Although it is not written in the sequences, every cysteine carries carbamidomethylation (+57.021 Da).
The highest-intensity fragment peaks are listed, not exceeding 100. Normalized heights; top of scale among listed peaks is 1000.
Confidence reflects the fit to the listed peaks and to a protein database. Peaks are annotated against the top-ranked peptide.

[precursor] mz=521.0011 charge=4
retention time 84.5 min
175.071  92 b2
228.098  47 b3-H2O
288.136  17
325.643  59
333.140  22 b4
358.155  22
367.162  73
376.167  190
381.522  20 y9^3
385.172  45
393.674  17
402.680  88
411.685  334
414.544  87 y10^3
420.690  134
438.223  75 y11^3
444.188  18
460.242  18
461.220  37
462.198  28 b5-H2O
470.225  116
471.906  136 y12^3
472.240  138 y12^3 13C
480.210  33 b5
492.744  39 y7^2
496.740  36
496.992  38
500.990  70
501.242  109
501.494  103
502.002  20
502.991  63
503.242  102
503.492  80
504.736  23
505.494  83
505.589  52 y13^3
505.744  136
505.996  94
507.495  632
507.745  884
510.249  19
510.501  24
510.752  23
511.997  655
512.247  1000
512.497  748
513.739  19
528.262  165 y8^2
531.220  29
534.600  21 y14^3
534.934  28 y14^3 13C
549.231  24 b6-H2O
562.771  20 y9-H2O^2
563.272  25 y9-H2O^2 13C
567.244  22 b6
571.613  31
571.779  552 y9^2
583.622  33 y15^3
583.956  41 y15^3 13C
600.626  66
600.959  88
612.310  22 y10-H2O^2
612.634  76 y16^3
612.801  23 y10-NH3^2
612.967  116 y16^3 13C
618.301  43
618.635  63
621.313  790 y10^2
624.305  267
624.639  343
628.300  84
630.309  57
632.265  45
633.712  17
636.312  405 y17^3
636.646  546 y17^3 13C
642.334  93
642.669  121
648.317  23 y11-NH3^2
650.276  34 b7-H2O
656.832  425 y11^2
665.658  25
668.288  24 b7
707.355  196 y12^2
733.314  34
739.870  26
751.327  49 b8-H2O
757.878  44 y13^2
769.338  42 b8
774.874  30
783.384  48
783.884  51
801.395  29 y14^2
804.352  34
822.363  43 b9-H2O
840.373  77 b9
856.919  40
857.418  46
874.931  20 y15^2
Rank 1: SSASFSTTAVSAR(cit)YGHWHK 0.60
Observed mass: 2079.975 Da

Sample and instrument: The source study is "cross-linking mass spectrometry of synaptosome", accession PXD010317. Origin (species): Mus musculus. Recorded for this sample: run type: fraction series; strain: C57BL/6; material: hippocampus; extract: synaptosome fraction; treatment: DSSO cross-linking; fraction: SCX fraction 19. The digest was prepared with trypsin. Instrument: LTQ Orbitrap Elite (fragmentation by CID).